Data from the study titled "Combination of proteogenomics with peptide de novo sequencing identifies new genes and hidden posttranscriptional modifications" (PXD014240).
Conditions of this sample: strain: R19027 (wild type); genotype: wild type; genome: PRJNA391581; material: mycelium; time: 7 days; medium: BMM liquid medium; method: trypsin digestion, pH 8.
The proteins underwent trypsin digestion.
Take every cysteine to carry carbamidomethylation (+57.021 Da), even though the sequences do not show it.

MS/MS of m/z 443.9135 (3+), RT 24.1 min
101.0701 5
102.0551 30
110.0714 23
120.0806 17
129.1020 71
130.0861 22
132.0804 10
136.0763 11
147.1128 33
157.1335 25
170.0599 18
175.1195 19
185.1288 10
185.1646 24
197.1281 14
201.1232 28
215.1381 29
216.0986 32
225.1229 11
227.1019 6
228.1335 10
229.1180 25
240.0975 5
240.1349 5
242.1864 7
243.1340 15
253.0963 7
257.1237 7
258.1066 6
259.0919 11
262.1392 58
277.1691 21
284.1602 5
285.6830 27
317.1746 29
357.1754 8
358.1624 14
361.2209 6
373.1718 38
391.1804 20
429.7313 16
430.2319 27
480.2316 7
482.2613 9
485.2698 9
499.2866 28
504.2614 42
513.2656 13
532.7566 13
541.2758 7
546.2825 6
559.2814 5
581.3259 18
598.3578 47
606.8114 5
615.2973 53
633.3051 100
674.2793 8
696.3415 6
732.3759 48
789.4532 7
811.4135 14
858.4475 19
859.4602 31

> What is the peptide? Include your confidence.
#1 LKEQVVELEDK | almost certain

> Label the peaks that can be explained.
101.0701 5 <Q immonium>
102.0551 30 <E immonium>
110.0714 23 <n/a>
120.0806 17 <n/a>
129.1020 71 <y1-H2O>
130.0861 22 <y1-NH3>
132.0804 10 <n/a>
136.0763 11 <n/a>
147.1128 33 <y1>
157.1335 25 <n/a>
170.0599 18 <n/a>
175.1195 19 <n/a>
185.1288 10 <n/a>
185.1646 24 <n/a>
197.1281 14 <n/a>
201.1232 28 <int(VE-CO)>
215.1381 29 <int(EL-CO)>
216.0986 32 <n/a>
225.1229 11 <int(EL-H2O)>
227.1019 6 <n/a>
228.1335 10 <int(QV)>
229.1180 25 <int(VE)>
240.0975 5 <int(EQ-H2O)>
240.1349 5 <n/a>
242.1864 7 <b2>
243.1340 15 <int(EL)>
253.0963 7 <n/a>
257.1237 7 <n/a>
258.1066 6 <int(EQ)>
259.0919 11 <n/a>
262.1392 58 <y2>
277.1691 21 <n/a>
284.1602 5 <n/a>
285.6830 27 <n/a>
317.1746 29 <n/a>
357.1754 8 <int(EQV)>
358.1624 14 <int(LED)>
361.2209 6 <n/a>
373.1718 38 <y3-H2O>
391.1804 20 <y3>
429.7313 16 <n/a>
430.2319 27 <n/a>
480.2316 7 <n/a>
482.2613 9 <b4-NH3>
485.2698 9 <int(KEQV)>
499.2866 28 <b4>
504.2614 42 <y4>
513.2656 13 <n/a>
532.7566 13 <n/a>
541.2758 7 <n/a>
546.2825 6 <n/a>
559.2814 5 <n/a>
581.3259 18 <b5-NH3>
598.3578 47 <b5>
606.8114 5 <n/a>
615.2973 53 <y5-H2O>
633.3051 100 <y5>
674.2793 8 <n/a>
696.3415 6 <n/a>
732.3759 48 <y6>
789.4532 7 <n/a>
811.4135 14 <n/a>
858.4475 19 <n/a>
859.4602 31 <n/a>

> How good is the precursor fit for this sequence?
The error is -0.1 ppm, given a calculated m/z of 443.9135.